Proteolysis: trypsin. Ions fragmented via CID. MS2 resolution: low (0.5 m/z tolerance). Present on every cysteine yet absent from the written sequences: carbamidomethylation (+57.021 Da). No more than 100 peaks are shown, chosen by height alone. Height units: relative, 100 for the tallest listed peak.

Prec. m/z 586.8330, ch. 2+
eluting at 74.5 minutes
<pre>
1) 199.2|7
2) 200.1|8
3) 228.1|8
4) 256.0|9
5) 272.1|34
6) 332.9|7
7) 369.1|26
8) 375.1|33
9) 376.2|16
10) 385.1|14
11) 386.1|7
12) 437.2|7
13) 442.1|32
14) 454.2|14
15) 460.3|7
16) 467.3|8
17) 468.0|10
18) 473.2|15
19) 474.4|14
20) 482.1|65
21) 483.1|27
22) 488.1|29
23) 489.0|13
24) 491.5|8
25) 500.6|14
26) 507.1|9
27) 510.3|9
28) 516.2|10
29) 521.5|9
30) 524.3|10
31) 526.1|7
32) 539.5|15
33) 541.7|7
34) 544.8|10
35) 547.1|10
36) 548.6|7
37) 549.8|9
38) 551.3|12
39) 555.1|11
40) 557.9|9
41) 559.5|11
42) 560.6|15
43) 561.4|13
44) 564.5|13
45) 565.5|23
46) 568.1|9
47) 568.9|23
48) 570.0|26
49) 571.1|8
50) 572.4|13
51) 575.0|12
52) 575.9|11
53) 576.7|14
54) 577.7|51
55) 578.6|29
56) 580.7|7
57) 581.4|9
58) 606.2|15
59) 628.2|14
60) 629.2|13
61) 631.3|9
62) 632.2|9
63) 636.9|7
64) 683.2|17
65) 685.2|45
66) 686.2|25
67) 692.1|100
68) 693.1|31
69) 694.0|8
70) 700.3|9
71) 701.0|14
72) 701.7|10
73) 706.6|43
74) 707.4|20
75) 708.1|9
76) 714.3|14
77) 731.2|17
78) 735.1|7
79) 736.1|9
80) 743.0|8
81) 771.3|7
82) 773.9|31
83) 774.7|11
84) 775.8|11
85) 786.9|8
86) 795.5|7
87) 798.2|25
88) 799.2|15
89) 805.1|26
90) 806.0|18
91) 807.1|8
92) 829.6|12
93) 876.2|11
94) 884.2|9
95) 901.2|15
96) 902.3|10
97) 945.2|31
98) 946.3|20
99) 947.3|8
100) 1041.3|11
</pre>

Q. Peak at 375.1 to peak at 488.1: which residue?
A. The peaks are 113.0 apart, matching leucine or isoleucine (L/I) with residue mass 113.1.

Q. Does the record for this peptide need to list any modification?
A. No, there is none to report.

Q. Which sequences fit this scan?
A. NLFLGWGLPR
Assignment confidence: 0.99

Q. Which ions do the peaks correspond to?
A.
228.1: b2
272.1: y2
375.1: b3
385.1: y3
442.1: y4
460.3: a4
488.1: b4
489.0: b4 iso1
577.7: prec-H2O++
628.2: y5
685.2: y6
686.2: y6 iso1
731.2: b6
771.3: b7-NH3
798.2: y7
799.2: y7 iso1
945.2: y8
946.3: y8 iso1

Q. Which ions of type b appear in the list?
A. b2, b3, b4 and b6.